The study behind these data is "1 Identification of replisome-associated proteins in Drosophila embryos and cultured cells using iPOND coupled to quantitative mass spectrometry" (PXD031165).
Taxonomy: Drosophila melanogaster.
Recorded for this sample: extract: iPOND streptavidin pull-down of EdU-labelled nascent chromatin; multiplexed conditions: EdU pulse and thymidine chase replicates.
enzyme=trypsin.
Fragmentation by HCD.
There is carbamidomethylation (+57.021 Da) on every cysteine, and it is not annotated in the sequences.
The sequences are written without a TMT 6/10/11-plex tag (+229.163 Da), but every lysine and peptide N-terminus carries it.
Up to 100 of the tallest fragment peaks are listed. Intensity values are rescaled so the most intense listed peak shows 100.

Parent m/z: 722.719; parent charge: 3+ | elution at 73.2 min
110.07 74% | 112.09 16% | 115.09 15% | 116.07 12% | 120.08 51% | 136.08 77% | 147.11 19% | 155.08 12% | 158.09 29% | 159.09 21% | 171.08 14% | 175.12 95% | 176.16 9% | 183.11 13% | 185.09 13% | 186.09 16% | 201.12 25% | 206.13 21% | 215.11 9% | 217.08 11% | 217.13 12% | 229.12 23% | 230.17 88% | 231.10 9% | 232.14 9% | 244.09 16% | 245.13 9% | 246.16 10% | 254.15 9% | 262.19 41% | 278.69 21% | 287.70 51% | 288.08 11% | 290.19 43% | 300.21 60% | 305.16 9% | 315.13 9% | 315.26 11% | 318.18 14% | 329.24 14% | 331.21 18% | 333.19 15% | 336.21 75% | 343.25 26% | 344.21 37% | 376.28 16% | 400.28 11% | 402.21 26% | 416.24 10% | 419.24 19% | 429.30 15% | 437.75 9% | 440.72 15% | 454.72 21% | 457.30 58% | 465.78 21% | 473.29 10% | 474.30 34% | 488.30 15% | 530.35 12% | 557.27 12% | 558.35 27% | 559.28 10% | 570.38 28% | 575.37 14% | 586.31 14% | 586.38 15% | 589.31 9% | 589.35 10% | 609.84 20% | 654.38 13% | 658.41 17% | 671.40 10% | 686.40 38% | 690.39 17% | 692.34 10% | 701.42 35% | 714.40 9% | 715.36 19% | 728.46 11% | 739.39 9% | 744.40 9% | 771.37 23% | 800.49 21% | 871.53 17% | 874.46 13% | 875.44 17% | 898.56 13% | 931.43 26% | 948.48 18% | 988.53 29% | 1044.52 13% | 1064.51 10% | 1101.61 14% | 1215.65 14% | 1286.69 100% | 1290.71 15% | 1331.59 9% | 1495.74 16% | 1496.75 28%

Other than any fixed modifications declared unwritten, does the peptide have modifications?
No reportable modification.

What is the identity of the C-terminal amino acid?
Arginine [R].

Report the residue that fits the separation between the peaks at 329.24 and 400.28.
That is a gap of 71.04, so it matches alanine (A) (residue mass 71.04).

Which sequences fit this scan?
VARDYGVLDEETGIPFR (0.99)

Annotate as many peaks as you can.
112.09 Imm-R-NH3 | 120.08 Imm-F | 136.08 Imm-Y | 158.09 y1-NH3+ | 175.12 y1+ | 230.17 intact tag | 278.69 b3++ | 305.16 y2-NH3+ | 329.24 b1+ | 336.21 b4++ | 400.28 b2+ | 402.21 y3-NH3+ | 419.24 y3+ | 589.35 y5+ | 609.84 b9++ | 654.38 b4-NH3+ | 671.40 b4+ | 690.39 y6+ | 874.46 b14++ | 948.48 y8+ | 1495.74 y13+ | 1496.75 y13+ 13C

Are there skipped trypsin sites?
Yes; the enzyme missed 1, after R3.

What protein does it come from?
Peroxiredoxin 2 (Prx2, Q9V3P0), residues 107 to 123 (not unique: other genes encoding it, 1).

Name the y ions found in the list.
y1, y3, y5, y6, y8 and y13.

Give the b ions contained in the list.
b1, b2, b3, b4, b9 and b14.